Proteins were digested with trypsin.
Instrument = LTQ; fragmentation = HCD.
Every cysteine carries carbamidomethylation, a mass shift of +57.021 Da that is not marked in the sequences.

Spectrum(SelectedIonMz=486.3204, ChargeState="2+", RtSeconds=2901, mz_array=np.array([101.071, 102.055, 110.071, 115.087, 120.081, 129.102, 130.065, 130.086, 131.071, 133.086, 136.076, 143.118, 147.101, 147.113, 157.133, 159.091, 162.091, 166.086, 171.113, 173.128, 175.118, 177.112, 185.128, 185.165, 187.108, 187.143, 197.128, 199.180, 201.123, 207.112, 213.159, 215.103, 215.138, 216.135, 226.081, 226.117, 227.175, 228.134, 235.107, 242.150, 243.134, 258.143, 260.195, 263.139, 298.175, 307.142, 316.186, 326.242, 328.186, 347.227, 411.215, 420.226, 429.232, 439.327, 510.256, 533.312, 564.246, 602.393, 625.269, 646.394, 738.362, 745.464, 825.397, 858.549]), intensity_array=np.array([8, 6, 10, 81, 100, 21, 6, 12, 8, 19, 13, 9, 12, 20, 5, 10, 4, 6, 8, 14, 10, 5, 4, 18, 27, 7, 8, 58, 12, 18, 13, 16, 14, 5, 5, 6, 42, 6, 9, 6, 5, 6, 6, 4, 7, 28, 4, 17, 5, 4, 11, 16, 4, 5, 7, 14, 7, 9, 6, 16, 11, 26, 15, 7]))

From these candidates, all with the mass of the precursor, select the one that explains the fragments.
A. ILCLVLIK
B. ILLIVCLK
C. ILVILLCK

C
Count the b and y ions that match: 5 for A, 6 for B and 10 for C.

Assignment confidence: almost certain
Ions assigned: 147.113 y1, 307.142 y2, 420.226 y3, 533.312 y4, 646.394 y5, 745.464 y6, 858.549 y7, 227.175 b2, 326.242 b3, 439.327 b4, 129.102 y1-H2O, 130.086 y1-NH3, 199.180 a2